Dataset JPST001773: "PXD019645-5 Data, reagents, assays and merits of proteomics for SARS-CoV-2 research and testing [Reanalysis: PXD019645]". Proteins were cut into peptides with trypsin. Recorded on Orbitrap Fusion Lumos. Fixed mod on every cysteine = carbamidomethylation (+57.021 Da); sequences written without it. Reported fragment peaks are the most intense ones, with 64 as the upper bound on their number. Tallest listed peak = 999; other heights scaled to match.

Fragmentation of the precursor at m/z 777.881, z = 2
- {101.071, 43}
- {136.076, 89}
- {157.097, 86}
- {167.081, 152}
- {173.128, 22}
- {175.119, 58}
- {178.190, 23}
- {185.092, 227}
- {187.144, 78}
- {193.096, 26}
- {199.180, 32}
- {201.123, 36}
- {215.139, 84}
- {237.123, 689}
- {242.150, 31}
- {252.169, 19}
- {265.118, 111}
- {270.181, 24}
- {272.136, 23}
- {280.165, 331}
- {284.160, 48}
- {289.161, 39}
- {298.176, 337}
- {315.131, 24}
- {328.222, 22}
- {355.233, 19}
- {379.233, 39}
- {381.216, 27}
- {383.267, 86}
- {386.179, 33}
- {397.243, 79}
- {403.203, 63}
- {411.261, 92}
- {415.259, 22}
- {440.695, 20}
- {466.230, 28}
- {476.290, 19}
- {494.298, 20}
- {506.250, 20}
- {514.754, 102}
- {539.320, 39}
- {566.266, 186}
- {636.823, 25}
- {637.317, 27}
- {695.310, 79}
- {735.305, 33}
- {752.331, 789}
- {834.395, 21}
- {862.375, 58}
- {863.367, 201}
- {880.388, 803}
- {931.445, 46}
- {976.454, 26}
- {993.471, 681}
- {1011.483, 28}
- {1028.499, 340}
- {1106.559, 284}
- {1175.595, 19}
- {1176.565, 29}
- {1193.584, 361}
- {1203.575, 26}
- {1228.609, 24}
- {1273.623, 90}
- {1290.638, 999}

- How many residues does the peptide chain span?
  Residue count: 13.

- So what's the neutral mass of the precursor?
  1553.747 Da, i.e. (m/z − 1.00728) × 2.

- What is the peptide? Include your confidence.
  TYPSLLQGEYNNR 99%

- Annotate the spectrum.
  175.119: y1; 289.161: y2; 403.203: y3; 566.266: y4; 695.310: y5; 752.331: y6; 880.388: y7; 440.695: y7(2+); 993.471: y8; 1106.559: y9; 1193.584: y10; 1290.638: y11; 265.118: b2; 272.136: y2-NH3; 386.179: y3-NH3; 735.305: y6-NH3; 862.375: y7-H2O; 863.367: y7-NH3; 976.454: y8-NH3; 1176.565: y10-NH3; 1273.623: y11-NH3; 636.823: y11-H2O(2+); 637.317: y11-NH3(2+); 237.123: a2; 157.097: int. PS-CO; 167.081: int. PS-H2O; 173.128: int. SL-CO; 185.092: int. PS; 201.123: int. SL; 242.150: int. LQ; 280.165: int. PSL-H2O; 298.176: int. PSL; 315.131: int. QGE; 355.233: int. LLQ; 411.261: int. PSLL; 539.320: int. PSLLQ; 101.071: immonium Q; 136.076: immonium Y

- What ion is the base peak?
  m/z 1290.638 is assigned as y11, that is, the last 11 residues (PSLLQGEYNNR), charge 1+.

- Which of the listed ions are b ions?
  b2.

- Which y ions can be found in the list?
  y1, y2, y3, y4, y5, y6, y7, y8, y9, y10 and y11.

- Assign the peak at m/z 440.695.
  The annotation at m/z 440.695 is y7(2+), which stands for the last 7 residues (QGEYNNR), charge 2+.